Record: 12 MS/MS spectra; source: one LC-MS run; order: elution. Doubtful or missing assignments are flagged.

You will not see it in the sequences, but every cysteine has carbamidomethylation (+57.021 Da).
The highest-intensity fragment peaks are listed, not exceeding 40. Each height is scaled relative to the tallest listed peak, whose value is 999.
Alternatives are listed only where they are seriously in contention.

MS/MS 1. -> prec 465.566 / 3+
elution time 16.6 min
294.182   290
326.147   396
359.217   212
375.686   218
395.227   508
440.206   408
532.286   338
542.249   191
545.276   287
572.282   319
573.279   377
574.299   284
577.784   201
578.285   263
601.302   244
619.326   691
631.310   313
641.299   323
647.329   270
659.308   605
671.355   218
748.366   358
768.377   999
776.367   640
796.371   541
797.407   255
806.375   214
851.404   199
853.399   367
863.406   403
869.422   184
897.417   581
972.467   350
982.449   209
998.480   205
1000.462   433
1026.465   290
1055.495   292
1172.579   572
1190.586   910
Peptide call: GFGR(+14.02)GGTESHTFK (more likely than not, 80%)
Peak labels: 294.182 [y2 +FK], 395.227 [y3 +T], 532.286 [y4 +H], 619.326 [y5 +S], 748.366 [y6 +E], 1190.586 [y11], 647.329 [b7], 776.367 [b8 +E], 863.406 [b9 +S], 1000.462 [b10 +H], 601.302 [y5-H2O], 1172.579 [y11-H2O], 982.449 [b10-H2O], 542.249 [b11-H2O^2], 972.467 [a10], 326.147 [internal SHT]

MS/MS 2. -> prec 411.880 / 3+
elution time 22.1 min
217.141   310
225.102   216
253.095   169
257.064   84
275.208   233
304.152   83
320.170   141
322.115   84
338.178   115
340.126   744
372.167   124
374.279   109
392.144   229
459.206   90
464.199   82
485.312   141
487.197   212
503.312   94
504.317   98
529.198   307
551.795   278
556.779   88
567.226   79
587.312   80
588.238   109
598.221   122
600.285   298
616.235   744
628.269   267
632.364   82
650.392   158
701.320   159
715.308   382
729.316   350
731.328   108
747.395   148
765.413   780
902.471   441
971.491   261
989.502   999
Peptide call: unknown

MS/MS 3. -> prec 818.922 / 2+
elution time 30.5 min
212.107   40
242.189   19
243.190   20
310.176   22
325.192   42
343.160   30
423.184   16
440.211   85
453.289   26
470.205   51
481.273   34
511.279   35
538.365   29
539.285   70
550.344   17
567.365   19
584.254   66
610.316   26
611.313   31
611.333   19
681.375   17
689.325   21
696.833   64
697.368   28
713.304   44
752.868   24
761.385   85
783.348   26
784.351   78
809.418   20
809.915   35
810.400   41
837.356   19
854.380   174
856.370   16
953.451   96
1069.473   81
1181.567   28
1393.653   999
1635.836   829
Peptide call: LDQRIGVAAQNCYK picked at isotope +1 (highly likely, 85%)
Peak labels: 310.176 [y2 +YK], 470.205 [y3 +C], 584.254 [y4 +N], 783.348 [y6 +AQ], 854.380 [y7 +A], 953.451 [y8 +V], 837.356 [y7-NH3], 752.868 [y13-H2O^2], 809.418 [prec-H2O^2], 809.915 [prec-NH3^2], 1635.836 [prec], 784.351 [y6 iso1]

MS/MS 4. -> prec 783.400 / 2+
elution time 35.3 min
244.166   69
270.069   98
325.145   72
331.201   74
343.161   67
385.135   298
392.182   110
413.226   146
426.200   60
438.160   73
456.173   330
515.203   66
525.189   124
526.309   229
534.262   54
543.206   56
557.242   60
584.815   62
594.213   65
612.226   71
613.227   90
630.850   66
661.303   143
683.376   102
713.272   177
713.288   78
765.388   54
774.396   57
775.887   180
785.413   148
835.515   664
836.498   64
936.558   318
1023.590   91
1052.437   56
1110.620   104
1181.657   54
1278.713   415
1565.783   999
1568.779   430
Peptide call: (+27.99)-GDSPASSTPVIITHR (highly likely, 85%)
Peak labels: 413.226 [y3 +THR], 526.309 [y4 +I], 835.515 [y7 +PVI], 936.558 [y8 +T], 1023.590 [y9 +S], 1110.620 [y10 +S], 1181.657 [y11 +A], 1278.713 [y12 +P], 683.376 [y13^2 +S], 385.135 [b4], 456.173 [b5 +A], 543.206 [b6 +S], 630.850 [y12-H2O^2], 270.069 [b3-H2O], 438.160 [b5-H2O], 525.189 [b6-H2O], 612.226 [b7-H2O], 713.272 [b8-H2O], 774.396 [prec-H2O^2], 1565.783 [prec], 343.161 [internal SPAS]

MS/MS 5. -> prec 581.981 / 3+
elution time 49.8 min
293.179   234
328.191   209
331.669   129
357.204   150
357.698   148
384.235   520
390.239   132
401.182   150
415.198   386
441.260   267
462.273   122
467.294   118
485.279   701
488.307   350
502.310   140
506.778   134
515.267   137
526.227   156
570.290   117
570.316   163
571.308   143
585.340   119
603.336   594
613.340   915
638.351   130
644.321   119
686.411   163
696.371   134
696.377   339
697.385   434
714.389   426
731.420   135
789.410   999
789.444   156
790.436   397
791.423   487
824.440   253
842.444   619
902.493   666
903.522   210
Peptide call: NRLTQS(+27.99)KVWDVIEK (less likely, 25%); NRLTQSK(+27.99)VWDVIEK (less likely, 15%)
Peak labels, taking the likeliest candidate: 488.307 [y4], 603.336 [y5 +D], 789.410 [y6 +W], 384.235 [b3 +NRL], 485.279 [b4 +T], 613.340 [b5 +Q], 571.308 [b9^2], 401.182 [internal VWD]

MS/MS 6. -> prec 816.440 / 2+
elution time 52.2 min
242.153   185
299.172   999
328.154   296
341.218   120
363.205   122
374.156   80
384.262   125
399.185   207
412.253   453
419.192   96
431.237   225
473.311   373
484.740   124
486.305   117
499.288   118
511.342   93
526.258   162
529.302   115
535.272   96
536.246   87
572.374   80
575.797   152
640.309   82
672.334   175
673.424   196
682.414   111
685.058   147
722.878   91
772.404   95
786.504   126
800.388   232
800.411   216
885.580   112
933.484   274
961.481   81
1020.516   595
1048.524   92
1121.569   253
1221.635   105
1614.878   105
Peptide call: GIQIVTSP(+15.99)YSIYFK (less likely, 30%)
Peak labels: 933.484 [y7], 1020.516 [y8 +S], 1121.569 [y9 +T], 299.172 [b3 +GIQ], 412.253 [b4 +I], 722.878 [y12-NH3^2], 384.262 [a4], 640.309 [internal P(+15.99)YSIY]

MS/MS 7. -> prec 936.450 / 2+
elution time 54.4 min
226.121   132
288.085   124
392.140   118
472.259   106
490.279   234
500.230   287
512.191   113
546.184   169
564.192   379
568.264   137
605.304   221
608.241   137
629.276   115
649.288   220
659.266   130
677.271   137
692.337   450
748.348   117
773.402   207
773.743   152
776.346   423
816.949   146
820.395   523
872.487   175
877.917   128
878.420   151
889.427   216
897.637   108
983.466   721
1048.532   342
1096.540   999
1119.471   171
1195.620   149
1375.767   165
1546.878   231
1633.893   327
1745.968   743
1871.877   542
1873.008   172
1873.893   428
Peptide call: FEDGDLVLFQSN(+0.98)AM(+15.99)LR (about even, 50%); FEDGDLVLFQ(+0.98)SNAM(+15.99)LR (less likely, 25%)
Peak labels, taking the likeliest candidate: 983.466 [y8], 1096.540 [y9 +L], 1195.620 [y10 +V], 392.140 [b3 +FED], 564.192 [b5 +GD], 677.271 [b6 +L], 776.346 [b7 +V], 889.427 [b8 +L], 546.184 [b5-H2O], 659.266 [b6-H2O], 748.348 [a7], 1871.877 [prec]

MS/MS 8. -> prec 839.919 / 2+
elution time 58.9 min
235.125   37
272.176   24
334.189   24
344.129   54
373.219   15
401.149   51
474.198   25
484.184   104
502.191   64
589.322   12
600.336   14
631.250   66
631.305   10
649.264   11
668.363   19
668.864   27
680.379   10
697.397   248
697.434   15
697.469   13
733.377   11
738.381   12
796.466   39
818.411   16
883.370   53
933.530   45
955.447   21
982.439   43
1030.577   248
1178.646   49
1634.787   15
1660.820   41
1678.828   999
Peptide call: (+27.99)-WEGTFPHVPNITPR (highly likely, 90%)
Peak labels: 272.176 [y2 +PR], 373.219 [y3 +T], 600.336 [y5 +NI], 697.397 [y6 +P], 796.466 [y7 +V], 933.530 [y8 +H], 1030.577 [y9 +P], 589.322 [y10^2 +F], 668.363 [y12^2 +GT], 344.129 [b2 +(+27.99)-WE], 401.149 [b3 +G], 502.191 [b4 +T], 649.264 [b5 +F], 883.370 [b7 +PH], 982.439 [b8 +V], 680.379 [y6-NH3], 484.184 [b4-H2O], 631.250 [b5-H2O], 474.198 [a4], 1678.828 [prec], 334.189 [internal PHV], 668.864 [y12^2 iso1]

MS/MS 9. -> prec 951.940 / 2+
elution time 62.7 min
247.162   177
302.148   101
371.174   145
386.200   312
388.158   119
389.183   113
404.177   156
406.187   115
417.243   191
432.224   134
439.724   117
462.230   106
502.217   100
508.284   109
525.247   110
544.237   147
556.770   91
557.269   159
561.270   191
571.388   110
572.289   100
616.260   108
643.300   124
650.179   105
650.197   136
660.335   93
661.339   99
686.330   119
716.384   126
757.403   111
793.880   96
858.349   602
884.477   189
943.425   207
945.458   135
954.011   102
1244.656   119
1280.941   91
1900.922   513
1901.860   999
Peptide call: MGLSVSEVIEGYEMACK (about even, 60%)
Peak labels: 858.349 [y7], 302.148 [b3 +MGL], 389.183 [b4 +S], 371.174 [b4-H2O], 557.269 [b6-H2O], 686.330 [b7-H2O], 943.425 [prec-NH3^2]

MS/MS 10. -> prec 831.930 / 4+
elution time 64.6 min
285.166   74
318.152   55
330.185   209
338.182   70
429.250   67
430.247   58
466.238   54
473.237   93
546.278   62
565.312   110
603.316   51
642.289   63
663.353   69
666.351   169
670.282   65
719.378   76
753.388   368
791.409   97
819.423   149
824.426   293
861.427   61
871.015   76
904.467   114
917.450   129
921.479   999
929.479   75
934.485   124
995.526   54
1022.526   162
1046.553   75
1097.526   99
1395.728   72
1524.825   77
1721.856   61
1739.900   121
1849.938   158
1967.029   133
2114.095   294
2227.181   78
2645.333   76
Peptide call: VVMVSFQSGYLFVQTDKPIYTPGSNVQYR picked at isotope +1 (highly likely, 85%)
Peak labels: 338.182 [y2 +YR], 466.238 [y3 +Q], 565.312 [y4 +V], 819.423 [y14^2], 330.185 [b3 +VVM], 429.250 [b4 +V], 663.353 [b6 +SF], 791.409 [b7 +Q], 2645.333 [b24], 753.388 [y13-NH3^2], 1721.856 [y15-NH3], 1849.938 [y16-NH3], 861.427 [b8-NH3], 917.450 [b9-H2O], 473.237 [internal QTDK]

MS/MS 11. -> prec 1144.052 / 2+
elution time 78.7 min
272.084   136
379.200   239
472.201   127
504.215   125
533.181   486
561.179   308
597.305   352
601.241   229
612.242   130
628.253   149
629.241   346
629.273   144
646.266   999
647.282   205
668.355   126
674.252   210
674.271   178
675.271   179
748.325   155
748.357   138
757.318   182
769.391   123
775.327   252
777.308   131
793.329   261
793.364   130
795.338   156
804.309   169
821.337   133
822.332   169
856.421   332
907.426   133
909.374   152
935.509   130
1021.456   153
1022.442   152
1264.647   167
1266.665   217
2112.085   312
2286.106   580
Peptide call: SNDEN(+0.98)IFLSPISISTAFAMTK (about even, 50%); SN(+0.98)DENIFLSPISISTAFAMTK (about even, 40%)
Peak labels, taking the likeliest candidate: 379.200 [y3 +MTK], 597.305 [y5 +FA], 668.355 [y6 +A], 769.391 [y7 +T], 856.421 [y8 +S], 1266.665 [y12], 561.179 [b5], 674.271 [b6 +I], 821.337 [b7 +F], 1021.456 [b9 +LS], 804.309 [b7-NH3], 533.181 [a5], 646.266 [a6]

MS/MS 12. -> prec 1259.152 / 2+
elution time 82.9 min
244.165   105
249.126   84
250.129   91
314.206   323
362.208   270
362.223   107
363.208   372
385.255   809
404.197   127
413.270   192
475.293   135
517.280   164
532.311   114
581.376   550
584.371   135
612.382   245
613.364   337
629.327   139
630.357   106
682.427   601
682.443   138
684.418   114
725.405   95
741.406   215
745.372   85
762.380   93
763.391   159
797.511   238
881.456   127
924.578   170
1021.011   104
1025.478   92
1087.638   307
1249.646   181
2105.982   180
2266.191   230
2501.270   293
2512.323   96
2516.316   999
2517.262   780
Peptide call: SLLVQAEGIEKTETNSWLLCPK picked at isotope +1 (more likely than not, 75%); SLLVQAEGIEKTETN(+0.98)SWLLCPK (less likely, 10%)
Peak labels, taking the likeliest candidate: 244.165 [y2 +PK], 404.197 [y3 +C], 517.280 [y4 +L], 630.357 [y5 +L], 314.206 [b3 +SLL], 413.270 [b4 +V], 612.382 [b6 +QA], 741.406 [b7 +E], 584.371 [a6], 1249.646 [prec-H2O^2]

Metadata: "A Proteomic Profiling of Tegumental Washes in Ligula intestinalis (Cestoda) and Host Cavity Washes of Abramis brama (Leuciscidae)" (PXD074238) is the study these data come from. Peptides were generated by digestion with trypsin. These spectra were measured on timsTOF Pro.